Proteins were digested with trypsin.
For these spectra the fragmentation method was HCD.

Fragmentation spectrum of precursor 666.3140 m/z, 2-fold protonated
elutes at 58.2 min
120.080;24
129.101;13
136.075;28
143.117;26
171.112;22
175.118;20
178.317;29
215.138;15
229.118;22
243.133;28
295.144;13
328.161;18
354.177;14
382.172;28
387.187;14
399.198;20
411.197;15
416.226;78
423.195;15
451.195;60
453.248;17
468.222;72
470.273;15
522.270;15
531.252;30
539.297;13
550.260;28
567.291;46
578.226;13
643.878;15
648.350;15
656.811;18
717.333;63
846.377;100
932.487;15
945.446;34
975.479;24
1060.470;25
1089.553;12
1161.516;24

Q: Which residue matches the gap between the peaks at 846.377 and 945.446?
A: Between the peaks lies a gap of 99.069, matching valine (V), for which the residue mass is 99.068.

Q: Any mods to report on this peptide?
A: No, none to report.

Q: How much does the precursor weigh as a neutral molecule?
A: 1330.613 Da, where the mass equals 2 times (m/z − 1.00728).

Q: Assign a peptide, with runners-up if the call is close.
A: GLTDVEWDPSGR [almost certain, 99%]

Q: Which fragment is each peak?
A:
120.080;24 unassigned
129.101;13 unassigned
136.075;28 unassigned
143.117;26 a2
171.112;22 b2
175.118;20 y1
178.317;29 unassigned
215.138;15 int. LT
229.118;22 int. VE
243.133;28 unassigned
295.144;13 unassigned
328.161;18 unassigned
354.177;14 unassigned
382.172;28 unassigned
387.187;14 b4
399.198;20 y4-NH3
411.197;15 unassigned
416.226;78 y4
423.195;15 unassigned
451.195;60 unassigned
453.248;17 unassigned
468.222;72 unassigned
470.273;15 unassigned
522.270;15 unassigned
531.252;30 y5
539.297;13 unassigned
550.260;28 unassigned
567.291;46 unassigned
578.226;13 unassigned
643.878;15 unassigned
648.350;15 unassigned
656.811;18 unassigned
717.333;63 y6
846.377;100 y7
932.487;15 unassigned
945.446;34 y8
975.479;24 unassigned
1060.470;25 y9
1089.553;12 unassigned
1161.516;24 y10

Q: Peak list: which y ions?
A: y1, y4, y5, y6, y7, y8, y9 and y10.

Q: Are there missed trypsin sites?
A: It has none.